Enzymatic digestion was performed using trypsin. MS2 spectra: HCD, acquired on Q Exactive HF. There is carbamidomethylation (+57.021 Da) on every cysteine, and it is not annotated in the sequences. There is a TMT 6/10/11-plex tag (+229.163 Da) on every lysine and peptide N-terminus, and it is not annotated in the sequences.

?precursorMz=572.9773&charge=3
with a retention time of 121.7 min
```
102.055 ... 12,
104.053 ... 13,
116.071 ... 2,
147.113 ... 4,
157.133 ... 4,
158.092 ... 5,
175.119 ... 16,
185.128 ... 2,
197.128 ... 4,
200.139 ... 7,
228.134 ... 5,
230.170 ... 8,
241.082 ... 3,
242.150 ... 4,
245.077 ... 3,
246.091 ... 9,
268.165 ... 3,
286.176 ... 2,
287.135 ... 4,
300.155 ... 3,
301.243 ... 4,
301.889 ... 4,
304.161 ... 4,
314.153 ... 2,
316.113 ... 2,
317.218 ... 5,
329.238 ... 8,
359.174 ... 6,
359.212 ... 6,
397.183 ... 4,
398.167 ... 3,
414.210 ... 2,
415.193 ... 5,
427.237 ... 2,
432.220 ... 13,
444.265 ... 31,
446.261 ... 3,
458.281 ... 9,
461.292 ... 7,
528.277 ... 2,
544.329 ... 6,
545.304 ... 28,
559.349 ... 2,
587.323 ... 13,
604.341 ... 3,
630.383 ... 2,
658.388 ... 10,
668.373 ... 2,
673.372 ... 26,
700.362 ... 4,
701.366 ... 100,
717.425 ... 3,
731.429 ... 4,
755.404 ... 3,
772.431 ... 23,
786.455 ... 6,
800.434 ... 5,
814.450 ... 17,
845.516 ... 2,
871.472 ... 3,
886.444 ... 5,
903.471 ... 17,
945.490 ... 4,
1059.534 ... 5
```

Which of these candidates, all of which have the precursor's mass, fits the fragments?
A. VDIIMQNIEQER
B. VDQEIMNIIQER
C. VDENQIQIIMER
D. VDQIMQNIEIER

Pick B, VDQEIMNIIQER.

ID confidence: confident
Peaks accounted for: b4 701.366; b2 444.265; y4 545.304; a4 673.372; y6 772.431; y7 903.471; b5 814.450; y1 175.119; immonium M 104.053; y3 432.220; immonium E 102.055; y5 658.388; internal MN 246.091; b1 329.238; tag ion 230.170; internal NI-CO 200.139; a3 544.329; internal IMN 359.174; a5 786.455; y1-NH3 158.092; b7 1059.534; internal NI 228.134; y7-NH3 886.444; y3-NH3 415.193; a1 301.243; b6 945.490; y2 304.161; y2-NH3 287.135; internal IQ 242.150; y6-NH3 755.404; y4-NH3 528.277; y3-H2O 414.210